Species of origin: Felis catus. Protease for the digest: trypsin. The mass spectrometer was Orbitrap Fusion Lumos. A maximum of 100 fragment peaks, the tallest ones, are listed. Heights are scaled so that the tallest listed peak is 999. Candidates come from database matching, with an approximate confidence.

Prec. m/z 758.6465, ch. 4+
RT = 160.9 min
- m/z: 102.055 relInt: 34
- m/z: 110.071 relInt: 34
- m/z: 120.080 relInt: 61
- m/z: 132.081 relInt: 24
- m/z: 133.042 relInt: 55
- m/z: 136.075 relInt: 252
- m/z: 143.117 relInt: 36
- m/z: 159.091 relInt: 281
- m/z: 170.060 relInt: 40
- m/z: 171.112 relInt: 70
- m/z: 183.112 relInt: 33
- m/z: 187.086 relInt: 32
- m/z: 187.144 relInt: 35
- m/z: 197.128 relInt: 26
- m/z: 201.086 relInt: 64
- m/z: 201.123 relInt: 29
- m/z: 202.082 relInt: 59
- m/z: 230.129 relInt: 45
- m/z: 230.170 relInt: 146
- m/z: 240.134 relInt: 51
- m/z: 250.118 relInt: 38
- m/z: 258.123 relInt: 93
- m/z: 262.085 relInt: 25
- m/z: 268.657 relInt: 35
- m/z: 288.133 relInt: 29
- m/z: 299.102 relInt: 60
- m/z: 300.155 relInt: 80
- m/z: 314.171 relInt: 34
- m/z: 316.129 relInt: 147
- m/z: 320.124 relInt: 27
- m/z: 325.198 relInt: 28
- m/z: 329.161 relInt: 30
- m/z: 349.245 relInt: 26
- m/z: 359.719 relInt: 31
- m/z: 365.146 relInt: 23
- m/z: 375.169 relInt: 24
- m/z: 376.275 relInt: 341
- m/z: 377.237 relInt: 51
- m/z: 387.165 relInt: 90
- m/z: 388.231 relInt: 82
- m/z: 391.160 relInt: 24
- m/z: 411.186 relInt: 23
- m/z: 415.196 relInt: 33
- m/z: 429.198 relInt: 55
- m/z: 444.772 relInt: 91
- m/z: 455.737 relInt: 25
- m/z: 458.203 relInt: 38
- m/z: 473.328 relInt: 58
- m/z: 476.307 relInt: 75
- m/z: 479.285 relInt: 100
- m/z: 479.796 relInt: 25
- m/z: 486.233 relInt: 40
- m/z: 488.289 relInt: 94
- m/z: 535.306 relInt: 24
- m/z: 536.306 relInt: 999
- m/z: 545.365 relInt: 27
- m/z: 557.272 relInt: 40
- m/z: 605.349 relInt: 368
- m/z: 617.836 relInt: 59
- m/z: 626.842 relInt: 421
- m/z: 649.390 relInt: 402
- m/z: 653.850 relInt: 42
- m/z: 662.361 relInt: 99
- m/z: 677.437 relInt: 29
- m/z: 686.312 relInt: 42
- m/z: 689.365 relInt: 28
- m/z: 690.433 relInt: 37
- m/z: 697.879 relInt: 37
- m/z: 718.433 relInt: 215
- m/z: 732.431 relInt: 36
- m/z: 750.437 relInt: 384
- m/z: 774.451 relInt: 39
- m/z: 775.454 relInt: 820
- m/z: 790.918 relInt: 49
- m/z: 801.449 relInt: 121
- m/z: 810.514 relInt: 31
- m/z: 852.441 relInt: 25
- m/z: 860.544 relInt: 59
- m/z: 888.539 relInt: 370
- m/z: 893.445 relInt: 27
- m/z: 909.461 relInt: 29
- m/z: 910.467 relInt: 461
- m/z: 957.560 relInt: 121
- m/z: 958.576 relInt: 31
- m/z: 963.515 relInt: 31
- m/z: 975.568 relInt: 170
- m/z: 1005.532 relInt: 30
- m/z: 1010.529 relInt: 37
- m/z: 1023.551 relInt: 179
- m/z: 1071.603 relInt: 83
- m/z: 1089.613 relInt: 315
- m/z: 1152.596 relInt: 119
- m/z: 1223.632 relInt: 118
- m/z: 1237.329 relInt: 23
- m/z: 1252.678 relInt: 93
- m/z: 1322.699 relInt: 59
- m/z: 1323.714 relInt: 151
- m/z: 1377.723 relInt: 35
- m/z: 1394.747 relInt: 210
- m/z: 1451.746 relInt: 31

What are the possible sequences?
[TMT6plex]-FVELGLSNYAAWEVAEIC[Carbamidomethyl]TLC[Carbamidomethyl]K[TMT6plex], very strong

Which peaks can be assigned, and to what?
imm E 102.06
imm F 120.08
imm C(cam) 133.04
imm Y 136.08
int(LG-CO) 143.12
imm W 159.09
int(LG) 171.11
int(LS-H2O) 183.11
int(AE) 201.09
int(LS) 201.12
int(SN) 202.08
int(AW-CO) 230.13
whole tag 230.17
int(AW) 258.12
int(C[Carbamidomethyl]T) 262.09
y2++ 268.66
int(WE-CO) 288.13
int(ELG) 300.16
int(AEI) 314.17
int(WE) 316.13
y3++ 325.20
int(AAW) 329.16
a1 349.25
int(SNY) 365.15
int(IC[Carbamidomethyl]T) 375.17
y1 376.28
b1 377.24
int(AWE) 387.17
int(WEV) 415.20
int(EVAE) 429.20
y5++ 455.74
int(AAWE) 458.20
b2 476.31
int(AWEV) 486.23
y2 536.31
b3 605.35
y3 649.39
a4 690.43
b4 718.43
y4-H2O 732.43
y4 750.44
b5 775.45
a6 860.54
b6 888.54
y5-NH3 893.45
y5 910.47
b7-H2O 957.56
b7 975.57
y6-H2O 1005.53
y6 1023.55
b8-H2O 1071.60
b8 1089.61
y7 1152.60
y8 1223.63
b9 1252.68
y9 1322.70
b10 1323.71
b11-NH3 1377.72
b11 1394.75
y10 1451.75

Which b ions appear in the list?
b1, b2, b3, b4, b5, b6, b7, b8, b9, b10 and b11.

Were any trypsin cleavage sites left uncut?
No site was missed.

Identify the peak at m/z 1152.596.
m/z 1152.596 is due to y7, that is, the last 7 residues (EICTLCK), charge 1+.